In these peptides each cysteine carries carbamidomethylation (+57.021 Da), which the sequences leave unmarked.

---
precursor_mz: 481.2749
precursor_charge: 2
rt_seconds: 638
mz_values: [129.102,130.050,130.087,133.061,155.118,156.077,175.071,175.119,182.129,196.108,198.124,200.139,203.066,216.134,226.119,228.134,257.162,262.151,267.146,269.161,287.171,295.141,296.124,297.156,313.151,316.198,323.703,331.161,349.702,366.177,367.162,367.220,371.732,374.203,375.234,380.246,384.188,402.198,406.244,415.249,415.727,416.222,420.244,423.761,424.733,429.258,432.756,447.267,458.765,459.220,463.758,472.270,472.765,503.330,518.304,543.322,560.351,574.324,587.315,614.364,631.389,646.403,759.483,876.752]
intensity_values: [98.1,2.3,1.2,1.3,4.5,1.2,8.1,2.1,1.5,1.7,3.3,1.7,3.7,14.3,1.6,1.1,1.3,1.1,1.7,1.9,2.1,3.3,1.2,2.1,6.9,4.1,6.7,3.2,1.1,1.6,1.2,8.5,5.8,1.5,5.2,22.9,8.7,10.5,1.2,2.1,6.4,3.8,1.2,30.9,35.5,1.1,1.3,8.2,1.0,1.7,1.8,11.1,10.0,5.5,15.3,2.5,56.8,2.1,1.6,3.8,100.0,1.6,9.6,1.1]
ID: DSKAGKSRI
Probability: 99%
Other candidates: none close
Modified residues: none
Monoisotopic mass: 960.5352 Da
Precursor mass error: +0.0 ppm
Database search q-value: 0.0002
Protein: Digestive cysteine proteinase 2 (LOC113494464, A0A7E5VJZ2)
Location: 51-59
Order not shown by the fragments: S7-R8
Ions assigned: 175.071 a2 | 198.124 internal SK-18 | 200.139 internal KA | 203.066 b2 | 216.134 internal SK | 257.162 internal KAG | 269.161 internal SKA-18 | 287.171 internal SKA | 313.151 b3-18 | 316.198 y6^2 | 331.161 b3 | 371.732 y7-17^2 | 374.203 a4 | 375.234 y3 | 380.246 y7^2 | 384.188 b4-18 | 402.198 b4 | 415.249 y8-17^2 | 415.727 b8^2 | 423.761 y8^2 | 429.258 internal GKSR | 459.220 b5 | 472.270 p-18^2 | 472.765 p-17^2 | 503.330 y4 | 543.322 y5-17 | 560.351 y5 | 587.315 b6 | 614.364 y6-17 | 631.389 y6 | 759.483 y7

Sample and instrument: Sample: Trichoplusia ni. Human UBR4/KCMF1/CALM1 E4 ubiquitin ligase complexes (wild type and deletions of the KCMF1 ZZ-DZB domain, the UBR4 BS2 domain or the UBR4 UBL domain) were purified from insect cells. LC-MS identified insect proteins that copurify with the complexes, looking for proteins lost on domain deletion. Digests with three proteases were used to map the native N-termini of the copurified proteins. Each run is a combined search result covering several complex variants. For digestion, Asp-N was used. MS/MS on Orbitrap Exploris 480, fragmentation by HCD.